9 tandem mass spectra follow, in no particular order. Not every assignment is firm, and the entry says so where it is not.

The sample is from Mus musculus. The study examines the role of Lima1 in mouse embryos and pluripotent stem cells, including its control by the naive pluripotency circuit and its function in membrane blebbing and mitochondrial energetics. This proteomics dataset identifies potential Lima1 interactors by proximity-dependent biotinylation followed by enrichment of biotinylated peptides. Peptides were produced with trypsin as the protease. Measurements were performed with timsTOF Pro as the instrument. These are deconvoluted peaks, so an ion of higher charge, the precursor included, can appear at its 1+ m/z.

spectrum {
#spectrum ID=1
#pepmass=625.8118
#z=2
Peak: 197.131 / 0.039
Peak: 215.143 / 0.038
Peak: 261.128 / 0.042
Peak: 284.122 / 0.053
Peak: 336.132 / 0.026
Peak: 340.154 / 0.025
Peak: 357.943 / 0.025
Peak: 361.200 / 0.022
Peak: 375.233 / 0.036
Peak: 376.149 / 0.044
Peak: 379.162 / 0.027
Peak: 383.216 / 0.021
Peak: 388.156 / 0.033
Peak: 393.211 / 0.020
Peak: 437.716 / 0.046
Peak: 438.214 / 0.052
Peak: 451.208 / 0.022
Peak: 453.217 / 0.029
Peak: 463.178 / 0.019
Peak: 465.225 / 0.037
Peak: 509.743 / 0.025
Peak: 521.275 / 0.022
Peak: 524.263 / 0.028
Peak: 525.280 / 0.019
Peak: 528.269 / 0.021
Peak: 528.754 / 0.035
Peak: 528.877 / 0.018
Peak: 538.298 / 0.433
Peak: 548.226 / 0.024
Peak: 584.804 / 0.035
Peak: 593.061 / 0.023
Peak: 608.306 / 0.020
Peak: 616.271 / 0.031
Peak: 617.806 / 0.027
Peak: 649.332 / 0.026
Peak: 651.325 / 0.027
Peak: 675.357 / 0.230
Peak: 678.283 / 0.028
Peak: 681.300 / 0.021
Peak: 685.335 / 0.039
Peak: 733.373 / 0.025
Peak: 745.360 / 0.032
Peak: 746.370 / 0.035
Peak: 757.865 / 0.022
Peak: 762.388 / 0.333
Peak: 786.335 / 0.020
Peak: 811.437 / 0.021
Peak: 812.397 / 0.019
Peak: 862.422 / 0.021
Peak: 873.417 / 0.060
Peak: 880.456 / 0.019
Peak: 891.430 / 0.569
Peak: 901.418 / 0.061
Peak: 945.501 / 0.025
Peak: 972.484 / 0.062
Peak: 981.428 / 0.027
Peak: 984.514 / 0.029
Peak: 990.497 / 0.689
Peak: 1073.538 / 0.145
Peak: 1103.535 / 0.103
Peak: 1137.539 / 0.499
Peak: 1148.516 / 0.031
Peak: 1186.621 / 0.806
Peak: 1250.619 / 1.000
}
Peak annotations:
375.233 y(3) +SLR
538.298 y(4) +Y
675.357 y(5) +H
762.388 y(6) +S
891.430 y(7) +E
990.497 y(8) +V
1137.539 y(9) +M(ox)
261.128 b(2) +LM(ox)
521.275 y(4)-NH3
745.360 y(6)-NH3
873.417 y(7)-H2O
972.484 y(8)-H2O
1073.538 y(9)-CH4SO
649.332 b(6)-CH4SO
812.397 b(7)-CH4SO
1250.619 p
Putative peptide: LM(ox)VESHYSLR (0.99)

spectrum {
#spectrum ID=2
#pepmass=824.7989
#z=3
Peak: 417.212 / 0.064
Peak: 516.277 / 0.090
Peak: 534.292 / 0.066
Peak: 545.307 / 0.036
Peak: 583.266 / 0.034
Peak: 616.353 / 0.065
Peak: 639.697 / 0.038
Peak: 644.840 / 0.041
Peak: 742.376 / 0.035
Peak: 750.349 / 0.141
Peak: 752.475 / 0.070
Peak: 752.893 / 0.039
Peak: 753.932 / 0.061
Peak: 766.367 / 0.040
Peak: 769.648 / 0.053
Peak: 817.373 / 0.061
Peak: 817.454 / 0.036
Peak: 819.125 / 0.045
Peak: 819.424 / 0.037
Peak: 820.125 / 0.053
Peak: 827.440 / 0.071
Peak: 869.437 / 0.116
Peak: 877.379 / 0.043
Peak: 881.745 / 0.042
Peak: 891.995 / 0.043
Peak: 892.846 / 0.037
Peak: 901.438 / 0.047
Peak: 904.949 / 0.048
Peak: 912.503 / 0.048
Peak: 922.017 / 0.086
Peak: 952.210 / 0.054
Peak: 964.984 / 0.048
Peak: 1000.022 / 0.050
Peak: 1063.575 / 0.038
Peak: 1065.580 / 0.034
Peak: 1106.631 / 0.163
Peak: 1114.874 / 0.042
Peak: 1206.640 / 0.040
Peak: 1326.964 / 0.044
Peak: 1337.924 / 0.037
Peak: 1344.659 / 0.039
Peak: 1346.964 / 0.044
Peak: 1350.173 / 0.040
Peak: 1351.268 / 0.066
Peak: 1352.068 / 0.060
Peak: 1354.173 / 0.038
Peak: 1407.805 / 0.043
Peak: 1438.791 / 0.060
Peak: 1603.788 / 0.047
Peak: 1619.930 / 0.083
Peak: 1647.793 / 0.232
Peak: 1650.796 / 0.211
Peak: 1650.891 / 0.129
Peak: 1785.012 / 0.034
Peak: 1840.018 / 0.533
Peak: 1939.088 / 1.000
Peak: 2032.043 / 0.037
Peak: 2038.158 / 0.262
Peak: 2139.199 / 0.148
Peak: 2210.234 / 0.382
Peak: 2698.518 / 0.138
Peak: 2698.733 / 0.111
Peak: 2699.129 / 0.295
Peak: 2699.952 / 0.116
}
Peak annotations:
753.932 y(13)^2
1619.930 y(14) +L
891.995 y(15)^2 +Y
1840.018 y(16) +G
1939.088 y(17) +V
2038.158 y(18) +V
2139.199 y(19) +T
2210.234 y(20) +A
534.292 b(5)
1407.805 b(13)
417.212 b(4)-H2O
516.277 b(5)-H2O
817.454 b(15)-H2O^2
819.125 p-NH3^3
Putative peptide: YVATVVGYLVVSRPFLDLAHPR (0.90)

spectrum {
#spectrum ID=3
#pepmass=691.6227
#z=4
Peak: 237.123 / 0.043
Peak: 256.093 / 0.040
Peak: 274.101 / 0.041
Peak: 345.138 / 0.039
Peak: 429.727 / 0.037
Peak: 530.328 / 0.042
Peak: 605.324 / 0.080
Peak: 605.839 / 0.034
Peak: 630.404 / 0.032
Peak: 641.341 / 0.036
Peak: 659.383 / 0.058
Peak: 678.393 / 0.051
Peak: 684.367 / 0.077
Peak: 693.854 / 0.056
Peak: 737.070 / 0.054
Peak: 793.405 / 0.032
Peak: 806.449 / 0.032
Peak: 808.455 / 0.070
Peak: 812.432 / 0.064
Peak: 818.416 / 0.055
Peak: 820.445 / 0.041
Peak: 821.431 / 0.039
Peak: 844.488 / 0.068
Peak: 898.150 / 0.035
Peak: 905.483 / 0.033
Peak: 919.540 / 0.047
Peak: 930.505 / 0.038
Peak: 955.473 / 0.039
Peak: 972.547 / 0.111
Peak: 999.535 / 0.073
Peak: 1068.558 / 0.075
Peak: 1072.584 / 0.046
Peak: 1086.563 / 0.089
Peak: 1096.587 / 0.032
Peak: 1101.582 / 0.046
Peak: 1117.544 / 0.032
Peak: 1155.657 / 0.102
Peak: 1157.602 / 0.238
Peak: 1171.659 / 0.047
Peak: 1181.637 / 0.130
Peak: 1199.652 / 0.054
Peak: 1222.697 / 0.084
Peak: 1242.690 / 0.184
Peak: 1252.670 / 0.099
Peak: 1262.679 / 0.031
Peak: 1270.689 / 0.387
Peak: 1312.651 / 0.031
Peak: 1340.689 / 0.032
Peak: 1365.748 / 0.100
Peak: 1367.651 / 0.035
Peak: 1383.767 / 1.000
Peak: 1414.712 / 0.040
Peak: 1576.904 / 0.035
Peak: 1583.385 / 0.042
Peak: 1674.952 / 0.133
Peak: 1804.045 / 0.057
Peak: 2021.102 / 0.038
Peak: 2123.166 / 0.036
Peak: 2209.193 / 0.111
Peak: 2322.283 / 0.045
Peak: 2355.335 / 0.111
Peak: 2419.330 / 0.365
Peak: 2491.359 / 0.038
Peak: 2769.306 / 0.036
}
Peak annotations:
530.328 y(4)
844.488 y(7) +SQV
972.547 y(8) +Q
1222.697 y(10) +HI
1674.952 y(14)
2021.102 y(17) +AM(ox)K
2209.193 y(19) +ST
737.070 y(19)^3
2322.283 y(20) +L
2419.330 y(21) +P
898.150 y(24)^3 +SDA
274.101 b(3) +ASD
345.138 b(4) +A
659.383 y(11)-H2O^2
1096.587 y(19)-NH3^2
2355.335 y(21)-CH4SO
256.093 b(3)-H2O
Putative peptide: ASDAPLSTAM(ox)KPELLHIQSQVELLR (0.90)

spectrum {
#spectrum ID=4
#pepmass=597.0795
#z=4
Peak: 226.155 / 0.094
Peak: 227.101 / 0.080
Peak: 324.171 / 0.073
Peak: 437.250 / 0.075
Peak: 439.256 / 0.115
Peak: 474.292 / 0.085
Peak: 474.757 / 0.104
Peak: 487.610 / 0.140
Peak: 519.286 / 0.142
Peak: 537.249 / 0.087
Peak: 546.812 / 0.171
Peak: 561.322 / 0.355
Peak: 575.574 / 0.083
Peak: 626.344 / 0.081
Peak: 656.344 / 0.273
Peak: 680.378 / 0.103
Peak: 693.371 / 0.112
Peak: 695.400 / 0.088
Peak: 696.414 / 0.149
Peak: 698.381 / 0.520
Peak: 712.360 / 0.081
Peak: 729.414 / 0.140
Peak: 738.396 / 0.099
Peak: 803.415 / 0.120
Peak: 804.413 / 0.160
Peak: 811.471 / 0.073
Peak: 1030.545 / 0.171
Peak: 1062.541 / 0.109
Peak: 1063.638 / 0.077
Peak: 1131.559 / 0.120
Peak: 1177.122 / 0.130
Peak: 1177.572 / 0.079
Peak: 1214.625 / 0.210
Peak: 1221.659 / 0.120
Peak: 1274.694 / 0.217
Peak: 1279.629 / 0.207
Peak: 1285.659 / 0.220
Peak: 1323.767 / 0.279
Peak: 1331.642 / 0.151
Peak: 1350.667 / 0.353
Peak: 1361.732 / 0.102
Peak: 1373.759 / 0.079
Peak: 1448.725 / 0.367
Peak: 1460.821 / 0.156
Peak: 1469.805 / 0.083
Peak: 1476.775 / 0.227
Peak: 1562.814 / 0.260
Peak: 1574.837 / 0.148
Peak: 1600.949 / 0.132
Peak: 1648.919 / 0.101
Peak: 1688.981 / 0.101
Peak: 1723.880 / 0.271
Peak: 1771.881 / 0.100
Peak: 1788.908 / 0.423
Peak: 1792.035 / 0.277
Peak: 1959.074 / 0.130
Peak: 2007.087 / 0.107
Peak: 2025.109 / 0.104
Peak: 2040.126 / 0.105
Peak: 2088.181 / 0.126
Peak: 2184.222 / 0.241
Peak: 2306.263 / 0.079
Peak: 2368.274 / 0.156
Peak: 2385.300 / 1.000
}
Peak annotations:
474.292 y(4)
561.322 y(5) +S
698.381 y(6) +H
811.471 y(7) +L
1323.767 y(12)
1460.821 y(13) +H
487.610 y(13)^3
1959.074 y(17)
2184.222 y(19) +PK
546.812 y(19)^4
1062.541 b(9)
1361.732 b(12) +SVL
738.396 b(13)^2 +N
1574.837 b(14) +V
2025.109 b(18)
680.378 y(6)-H2O
1131.559 b(10)-H2O
2007.087 b(18)-H2O
2385.300 p
437.250 int HSVL
Putative peptide: SNPKVWNVHSVLNVLHSLVDK (0.99)

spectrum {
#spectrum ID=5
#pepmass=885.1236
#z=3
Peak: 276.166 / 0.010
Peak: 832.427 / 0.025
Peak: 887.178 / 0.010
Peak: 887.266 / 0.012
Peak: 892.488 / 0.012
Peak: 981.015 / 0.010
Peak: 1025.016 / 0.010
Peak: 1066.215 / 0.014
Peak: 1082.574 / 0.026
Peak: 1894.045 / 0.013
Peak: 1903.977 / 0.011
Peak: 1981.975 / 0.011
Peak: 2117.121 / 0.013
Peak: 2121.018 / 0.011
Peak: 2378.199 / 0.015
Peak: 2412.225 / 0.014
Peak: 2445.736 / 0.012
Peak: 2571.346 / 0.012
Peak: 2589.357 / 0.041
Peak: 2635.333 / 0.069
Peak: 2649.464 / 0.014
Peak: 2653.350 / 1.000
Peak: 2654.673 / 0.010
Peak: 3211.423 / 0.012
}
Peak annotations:
276.166 y(2) +TR
832.427 y(7)
1082.574 y(9) +HI
2117.121 y(19)
2378.199 b(21)
2653.350 p
Putative peptide: EIFM(ox)HSGLTQNLLAHIWALADTR (0.60)

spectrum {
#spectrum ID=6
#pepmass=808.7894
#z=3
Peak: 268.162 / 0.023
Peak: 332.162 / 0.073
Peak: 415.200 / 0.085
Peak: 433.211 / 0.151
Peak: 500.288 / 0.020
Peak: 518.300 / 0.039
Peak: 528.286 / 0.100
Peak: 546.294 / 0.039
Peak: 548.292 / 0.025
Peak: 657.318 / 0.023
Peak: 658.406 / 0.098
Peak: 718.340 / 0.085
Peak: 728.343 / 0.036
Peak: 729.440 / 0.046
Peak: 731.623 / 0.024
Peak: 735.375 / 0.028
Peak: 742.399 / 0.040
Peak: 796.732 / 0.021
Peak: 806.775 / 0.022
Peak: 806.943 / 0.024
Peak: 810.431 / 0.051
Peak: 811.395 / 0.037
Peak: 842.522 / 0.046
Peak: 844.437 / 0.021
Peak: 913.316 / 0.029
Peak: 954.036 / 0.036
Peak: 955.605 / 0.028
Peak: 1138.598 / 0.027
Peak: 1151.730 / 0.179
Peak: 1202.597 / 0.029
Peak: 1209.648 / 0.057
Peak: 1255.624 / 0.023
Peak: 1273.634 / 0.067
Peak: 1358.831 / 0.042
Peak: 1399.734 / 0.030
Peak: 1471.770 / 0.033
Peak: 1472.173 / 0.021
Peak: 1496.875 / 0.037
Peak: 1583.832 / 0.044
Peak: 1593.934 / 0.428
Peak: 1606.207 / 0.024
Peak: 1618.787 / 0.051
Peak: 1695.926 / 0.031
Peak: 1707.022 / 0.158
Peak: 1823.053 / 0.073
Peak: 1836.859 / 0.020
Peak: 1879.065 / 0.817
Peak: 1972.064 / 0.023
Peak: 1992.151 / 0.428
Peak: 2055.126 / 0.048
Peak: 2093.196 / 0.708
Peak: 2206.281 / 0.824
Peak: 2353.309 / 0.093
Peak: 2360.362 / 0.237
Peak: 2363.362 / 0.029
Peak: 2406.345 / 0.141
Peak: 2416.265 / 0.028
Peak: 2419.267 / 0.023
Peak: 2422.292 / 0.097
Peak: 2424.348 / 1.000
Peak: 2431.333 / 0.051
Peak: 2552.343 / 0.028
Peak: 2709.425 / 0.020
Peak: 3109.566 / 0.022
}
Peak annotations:
658.406 y(5)
729.440 y(6) +A
842.522 y(7) +L
955.605 y(8) +L
1151.730 y(10) +PV
1496.875 y(13) +HHA
1593.934 y(14) +P
1707.022 y(15) +I
1879.065 y(17) +GD
1992.151 y(18) +L
2093.196 y(19) +T
2206.281 y(20) +L
2353.309 y(21) +M(ox)
332.162 b(3) +AM(ox)L
433.211 b(4) +T
546.294 b(5) +L
718.340 b(7) +GD
1202.597 b(11)
1273.634 b(12) +A
735.375 b(14)^2 +PV
1695.926 b(16) +LL
268.162 b(3)-CH4SO
415.200 b(4)-H2O
528.286 b(5)-H2O
1138.598 b(11)-CH4SO
1255.624 b(12)-H2O
518.300 a(5)
2424.348 p
Putative peptide: AM(ox)LTLGDIPHHAPVLLAWALLR (0.99)

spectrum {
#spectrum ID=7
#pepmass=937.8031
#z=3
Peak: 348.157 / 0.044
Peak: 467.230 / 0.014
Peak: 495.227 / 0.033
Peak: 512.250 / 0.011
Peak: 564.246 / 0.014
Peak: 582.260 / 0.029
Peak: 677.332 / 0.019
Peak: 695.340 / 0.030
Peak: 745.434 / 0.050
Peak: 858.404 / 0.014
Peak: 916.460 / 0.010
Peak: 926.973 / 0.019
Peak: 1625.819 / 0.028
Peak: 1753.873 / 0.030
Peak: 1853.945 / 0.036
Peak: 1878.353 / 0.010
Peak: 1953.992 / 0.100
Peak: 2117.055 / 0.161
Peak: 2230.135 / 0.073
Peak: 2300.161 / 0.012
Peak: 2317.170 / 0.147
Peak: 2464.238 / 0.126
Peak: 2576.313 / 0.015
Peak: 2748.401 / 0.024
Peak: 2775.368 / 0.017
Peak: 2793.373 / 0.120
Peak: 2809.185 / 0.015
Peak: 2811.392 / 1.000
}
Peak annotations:
745.434 y(6)
1625.819 y(13)
1753.873 y(14) +Q
926.973 y(15)^2 +V
1953.992 y(16) +T
2117.055 y(17) +Y
2230.135 y(18) +L
2317.170 y(19) +S
2464.238 y(20) +F
348.157 b(3) +M(ox)SL
495.227 b(4) +F
582.260 b(5) +S
695.340 b(6) +L
858.404 b(7) +Y
2300.161 y(19)-NH3
564.246 b(5)-H2O
677.332 b(6)-H2O
467.230 a(4)
2811.392 p
Putative peptide: M(ox)SLFSLYTVQNQHEC(cam)VLPFVQVR (0.90)

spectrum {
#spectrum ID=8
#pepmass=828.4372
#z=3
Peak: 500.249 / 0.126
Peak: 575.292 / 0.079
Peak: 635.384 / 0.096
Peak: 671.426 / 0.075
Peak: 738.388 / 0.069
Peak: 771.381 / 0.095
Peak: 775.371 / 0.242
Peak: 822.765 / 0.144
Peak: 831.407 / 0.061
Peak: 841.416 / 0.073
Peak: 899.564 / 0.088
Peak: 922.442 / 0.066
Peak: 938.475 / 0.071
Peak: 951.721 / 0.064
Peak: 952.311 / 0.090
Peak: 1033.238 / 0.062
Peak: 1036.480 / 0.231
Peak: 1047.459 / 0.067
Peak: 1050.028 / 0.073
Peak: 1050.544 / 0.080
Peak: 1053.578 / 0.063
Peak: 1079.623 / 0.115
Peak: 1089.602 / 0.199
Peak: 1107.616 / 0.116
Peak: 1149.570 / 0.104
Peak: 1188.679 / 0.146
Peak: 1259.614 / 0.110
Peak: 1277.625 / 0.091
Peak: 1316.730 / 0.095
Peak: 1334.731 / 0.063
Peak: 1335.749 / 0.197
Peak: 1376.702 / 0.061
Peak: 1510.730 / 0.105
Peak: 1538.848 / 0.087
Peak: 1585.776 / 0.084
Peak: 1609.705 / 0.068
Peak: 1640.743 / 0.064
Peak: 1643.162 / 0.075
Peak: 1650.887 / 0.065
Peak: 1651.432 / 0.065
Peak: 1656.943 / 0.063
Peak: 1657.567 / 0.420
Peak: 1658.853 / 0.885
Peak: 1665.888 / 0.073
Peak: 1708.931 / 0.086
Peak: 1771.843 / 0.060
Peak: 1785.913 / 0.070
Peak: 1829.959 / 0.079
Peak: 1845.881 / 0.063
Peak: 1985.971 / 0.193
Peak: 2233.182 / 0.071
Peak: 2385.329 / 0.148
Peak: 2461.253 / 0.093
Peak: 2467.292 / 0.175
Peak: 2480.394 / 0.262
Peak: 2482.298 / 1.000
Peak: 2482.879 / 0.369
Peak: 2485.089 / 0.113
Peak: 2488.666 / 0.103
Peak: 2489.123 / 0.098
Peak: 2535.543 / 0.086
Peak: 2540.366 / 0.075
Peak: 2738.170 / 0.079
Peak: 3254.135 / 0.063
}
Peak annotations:
500.249 y(4)
775.371 y(6) +FQ
922.442 y(7) +F
1036.480 y(8) +N
1149.570 y(9) +I
575.292 y(9)^2
1277.625 y(10) +Q
1376.702 y(11) +V
1985.971 y(17)
1050.028 y(18)^2 +L
635.384 b(6)
1107.616 b(11)
1334.731 b(13) +VQ
1708.931 b(16) +INF
1259.614 y(10)-H2O
1089.602 b(11)-H2O
1188.679 b(12)-H2O
1316.730 b(13)-H2O
1079.623 a(11)
822.765 p-NH3^3
Putative peptide: SAIILHLSNGTVQINFFQDHTK (0.90)

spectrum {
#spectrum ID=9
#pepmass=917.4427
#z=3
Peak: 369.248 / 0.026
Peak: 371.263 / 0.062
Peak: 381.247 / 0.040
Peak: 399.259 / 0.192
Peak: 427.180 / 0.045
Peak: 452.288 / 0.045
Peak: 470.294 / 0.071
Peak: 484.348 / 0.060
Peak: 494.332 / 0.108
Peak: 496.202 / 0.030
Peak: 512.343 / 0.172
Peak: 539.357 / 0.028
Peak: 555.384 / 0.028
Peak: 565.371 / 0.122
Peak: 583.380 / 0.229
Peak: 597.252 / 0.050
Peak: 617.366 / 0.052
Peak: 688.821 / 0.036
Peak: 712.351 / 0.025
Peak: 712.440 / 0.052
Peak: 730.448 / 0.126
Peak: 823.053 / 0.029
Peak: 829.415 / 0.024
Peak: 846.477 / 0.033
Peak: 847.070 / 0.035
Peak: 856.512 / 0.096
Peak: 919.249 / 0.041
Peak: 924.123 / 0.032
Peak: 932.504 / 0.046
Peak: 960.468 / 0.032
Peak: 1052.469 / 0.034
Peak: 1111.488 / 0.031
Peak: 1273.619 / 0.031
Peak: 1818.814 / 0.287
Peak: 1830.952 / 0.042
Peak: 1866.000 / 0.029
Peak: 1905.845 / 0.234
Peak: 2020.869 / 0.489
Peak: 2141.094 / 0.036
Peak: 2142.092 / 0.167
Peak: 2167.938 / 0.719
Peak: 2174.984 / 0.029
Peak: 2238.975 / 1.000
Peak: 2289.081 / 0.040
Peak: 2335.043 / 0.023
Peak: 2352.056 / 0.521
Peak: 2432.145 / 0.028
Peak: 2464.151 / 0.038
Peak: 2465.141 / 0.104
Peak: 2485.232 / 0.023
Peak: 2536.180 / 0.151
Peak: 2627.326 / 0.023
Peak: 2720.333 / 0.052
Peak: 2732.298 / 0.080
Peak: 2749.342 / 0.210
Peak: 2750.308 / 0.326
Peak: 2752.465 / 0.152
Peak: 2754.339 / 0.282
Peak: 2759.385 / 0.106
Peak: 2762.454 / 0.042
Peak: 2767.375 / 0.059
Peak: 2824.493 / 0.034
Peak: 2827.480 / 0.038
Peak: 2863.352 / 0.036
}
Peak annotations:
597.252 y(4)
960.468 y(7) +LLH
688.821 y(11)^2
1818.814 y(15)
1905.845 y(16) +S
2020.869 y(17) +D
2167.938 y(18) +F
2238.975 y(19) +A
2352.056 y(20) +L
2465.141 y(21) +L
2536.180 y(22) +A
399.259 b(4)
512.343 b(5) +L
583.380 b(6) +A
730.448 b(7) +F
932.504 b(9) +DS
2174.984 y(19)-CH4SO
2335.043 y(20)-NH3
381.247 b(4)-H2O
494.332 b(5)-H2O
565.371 b(6)-H2O
712.440 b(7)-H2O
371.263 a(4)
484.348 a(5)
555.384 a(6)
2750.308 p
369.248 int ALLA
Putative peptide: TLALLAFDSPEESPFGDLLHM(ox)M(ox)QR (0.90)